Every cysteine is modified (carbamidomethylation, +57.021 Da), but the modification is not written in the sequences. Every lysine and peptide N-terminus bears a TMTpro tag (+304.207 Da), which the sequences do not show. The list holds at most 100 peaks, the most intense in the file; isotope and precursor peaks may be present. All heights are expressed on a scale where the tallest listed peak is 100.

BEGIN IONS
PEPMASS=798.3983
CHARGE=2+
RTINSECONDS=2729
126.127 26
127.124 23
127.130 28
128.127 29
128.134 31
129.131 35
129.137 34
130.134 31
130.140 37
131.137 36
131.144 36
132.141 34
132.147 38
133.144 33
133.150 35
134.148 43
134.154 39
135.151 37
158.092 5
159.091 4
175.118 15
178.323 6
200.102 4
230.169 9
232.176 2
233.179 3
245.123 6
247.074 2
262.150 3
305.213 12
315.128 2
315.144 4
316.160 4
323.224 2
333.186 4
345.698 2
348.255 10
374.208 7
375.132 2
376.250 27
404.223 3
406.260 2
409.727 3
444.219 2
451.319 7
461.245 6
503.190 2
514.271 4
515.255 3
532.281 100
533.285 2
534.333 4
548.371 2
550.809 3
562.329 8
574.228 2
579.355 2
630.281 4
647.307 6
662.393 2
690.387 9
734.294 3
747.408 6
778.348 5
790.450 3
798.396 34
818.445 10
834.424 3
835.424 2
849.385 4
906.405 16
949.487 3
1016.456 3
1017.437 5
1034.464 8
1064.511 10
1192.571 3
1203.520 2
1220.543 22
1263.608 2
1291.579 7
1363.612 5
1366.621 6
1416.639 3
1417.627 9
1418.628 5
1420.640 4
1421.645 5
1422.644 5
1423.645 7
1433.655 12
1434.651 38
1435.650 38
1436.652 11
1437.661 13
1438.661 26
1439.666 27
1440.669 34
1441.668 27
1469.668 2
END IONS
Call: AWQGAMDAGAASR
Estimated confidence: 0.99
Lower-ranked matches: none found
Chemical formula: C61[13C]7H107N19[15N]2O21S; Precursor error: -1.6 ppm; Matched intensity: 74%; Cleavages seen: 12 of 12; Protein: Scaffold attachment factor B2 (SAFB2, Q14151); Neutral mass: 1594.782 Da; Residues whose order the peaks leave open: none
Peak assignments:
  126.127 reporter ion
  127.124 reporter ion
  127.130 reporter ion
  128.127 reporter ion
  128.134 reporter ion
  129.131 reporter ion
  129.137 reporter ion
  130.134 reporter ion
  130.140 reporter ion
  131.137 reporter ion
  131.144 reporter ion
  132.141 reporter ion
  132.147 reporter ion
  133.144 reporter ion
  133.150 reporter ion
  134.148 reporter ion
  134.154 reporter ion
  135.151 reporter ion
  158.092 y1-NH3
  159.091 W immonium
  175.118 y1
  200.102 int. AGA
  245.123 y2-NH3
  247.074 int. MD
  262.150 y2
  305.213 tag ion
  315.128 int. DAGA
  315.144 int. WQ
  316.160 y3-NH3
  333.186 y3
  348.255 a1
  375.132 int. GAMD
  376.250 b1
  404.223 y4
  444.219 y5-NH3
  461.245 y5
  514.271 y6-H2O
  515.255 y6-NH3
  532.281 y6
  533.285 y6 M+1
  534.333 a2
  562.329 b2
  630.281 y7-NH3
  647.307 y7
  662.393 a3
  690.387 b3
  747.408 b4
  778.348 y8
  790.450 a5
  798.396 parent(2+)
  818.445 b5
  849.385 y9
  906.405 y10
  949.487 b6
  1016.456 y11-H2O
  1017.437 y11-NH3
  1034.464 y11
  1064.511 b7
  1192.571 b9
  1203.520 y12-NH3
  1220.543 y12
  1263.608 b10

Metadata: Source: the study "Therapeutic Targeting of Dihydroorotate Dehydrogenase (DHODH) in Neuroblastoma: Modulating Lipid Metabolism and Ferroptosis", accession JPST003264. Organism of origin: Homo sapiens. Sample details: strain: SK-N-BE(2)C; material: cells; medium: DMEM with 10% fetal bovine serum; mixed conditions: Regorafenib vs DMSO vehicle, DHODH shRNA knockdown vs LacZ control; fraction: fraction 7. Proteolysis: trypsin. Which instrument and fragmentation? Orbitrap Fusion Lumos and HCD.